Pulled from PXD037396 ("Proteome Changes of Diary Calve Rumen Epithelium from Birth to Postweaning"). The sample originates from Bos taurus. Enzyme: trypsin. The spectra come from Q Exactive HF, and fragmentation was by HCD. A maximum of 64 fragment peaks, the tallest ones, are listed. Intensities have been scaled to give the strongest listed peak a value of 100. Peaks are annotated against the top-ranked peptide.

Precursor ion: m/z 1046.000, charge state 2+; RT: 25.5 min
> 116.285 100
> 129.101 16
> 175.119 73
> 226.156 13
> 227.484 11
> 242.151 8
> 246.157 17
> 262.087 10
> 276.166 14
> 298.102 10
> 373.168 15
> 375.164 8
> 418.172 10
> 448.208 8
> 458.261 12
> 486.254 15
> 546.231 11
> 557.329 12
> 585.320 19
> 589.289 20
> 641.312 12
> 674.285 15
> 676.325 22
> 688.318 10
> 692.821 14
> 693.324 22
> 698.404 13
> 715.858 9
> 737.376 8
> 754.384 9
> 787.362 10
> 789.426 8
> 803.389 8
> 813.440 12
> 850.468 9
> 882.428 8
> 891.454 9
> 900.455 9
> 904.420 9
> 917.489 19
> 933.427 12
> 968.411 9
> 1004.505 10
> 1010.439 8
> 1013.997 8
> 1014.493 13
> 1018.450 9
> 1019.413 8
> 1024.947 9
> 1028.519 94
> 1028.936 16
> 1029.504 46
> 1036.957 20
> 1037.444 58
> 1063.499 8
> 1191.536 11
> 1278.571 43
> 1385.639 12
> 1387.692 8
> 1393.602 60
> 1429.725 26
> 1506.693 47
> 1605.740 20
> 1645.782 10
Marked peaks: {"175.119": "y1", "276.166": "y2", "373.168": "b3", "458.261": "a4", "486.254": "b4", "557.329": "a5", "585.320": "b5", "589.289": "y5", "676.325": "y6", "698.404": "b6", "803.389": "y14 2+", "813.440": "b7", "900.455": "b8", "1028.519": "b9", "1063.499": "y9", "1191.536": "y10", "1278.571": "y11", "1393.602": "y12", "1506.693": "y13", "1605.740": "y14"}
Best candidate: KEDIVLN[Deamidated]SQNC[Carbamidomethyl]ISPSETR, firm
PTMs: deamidation on N7 and carbamidomethylation on C11 | Formula: C85H143N25O34S | Calculated mass: 2089.9950 Da | Intensity explained: 44% | Backbone bonds with an ion: 11 of 17 | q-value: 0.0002 | Organism: Bos taurus | Precursor neutral mass: 2089.985 Da | Residues the ladder does not order: K1-D3, N10-I12, P14-E16